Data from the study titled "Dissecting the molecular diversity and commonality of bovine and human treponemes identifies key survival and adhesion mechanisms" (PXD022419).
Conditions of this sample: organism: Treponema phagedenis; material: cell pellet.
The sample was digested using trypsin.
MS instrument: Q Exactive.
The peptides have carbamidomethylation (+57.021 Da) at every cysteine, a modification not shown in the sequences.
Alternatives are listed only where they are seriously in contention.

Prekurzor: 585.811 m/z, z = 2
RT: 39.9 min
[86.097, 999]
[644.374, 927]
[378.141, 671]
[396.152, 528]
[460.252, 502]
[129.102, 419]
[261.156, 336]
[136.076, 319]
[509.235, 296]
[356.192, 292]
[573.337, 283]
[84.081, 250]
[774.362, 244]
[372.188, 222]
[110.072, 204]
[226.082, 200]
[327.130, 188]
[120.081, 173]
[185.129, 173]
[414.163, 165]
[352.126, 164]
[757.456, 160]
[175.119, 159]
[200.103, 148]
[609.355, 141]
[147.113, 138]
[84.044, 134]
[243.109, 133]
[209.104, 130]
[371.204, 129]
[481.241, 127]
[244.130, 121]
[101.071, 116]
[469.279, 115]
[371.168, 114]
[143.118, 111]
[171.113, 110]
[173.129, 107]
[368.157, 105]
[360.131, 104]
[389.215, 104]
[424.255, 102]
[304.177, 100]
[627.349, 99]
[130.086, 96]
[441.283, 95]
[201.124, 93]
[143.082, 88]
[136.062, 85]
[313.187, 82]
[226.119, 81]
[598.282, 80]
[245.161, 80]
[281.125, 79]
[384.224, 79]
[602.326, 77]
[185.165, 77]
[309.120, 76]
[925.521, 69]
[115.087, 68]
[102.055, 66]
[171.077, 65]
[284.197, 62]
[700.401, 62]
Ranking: {"[Gln->pyro-Glu]-QNTSIALAQNK": "99%"}
Elemental formula: C49H83N15O18
Observed mass: 1169.607 Da
Stretches of unproven order: Q1-N2
Labelled peaks: 86.097: imm(L/I), 644.374: y6, 396.152: b4-H2O, 460.252: y4, 129.102: y1-H2O, 261.156: y2, 509.235: b5-H2O, 573.337: y5, 84.081: imm(K-NH3), 372.188: y3-NH3, 226.082: b2, 327.130: b3, 185.129: int IA, 414.163: b4, 757.456: y7, 200.103: int AQ, 147.113: y1, 84.044: a1, 243.109: int QN, 371.204: y3-H2O, 244.130: y2-NH3, 101.071: imm(Q), 173.129: int SI-CO, 389.215: y3, 627.349: y6-NH3, 130.086: y1-NH3, 201.124: int SI, 313.187: int LAQ, 598.282: b6, 384.224: int ALAQ, 309.120: b3-H2O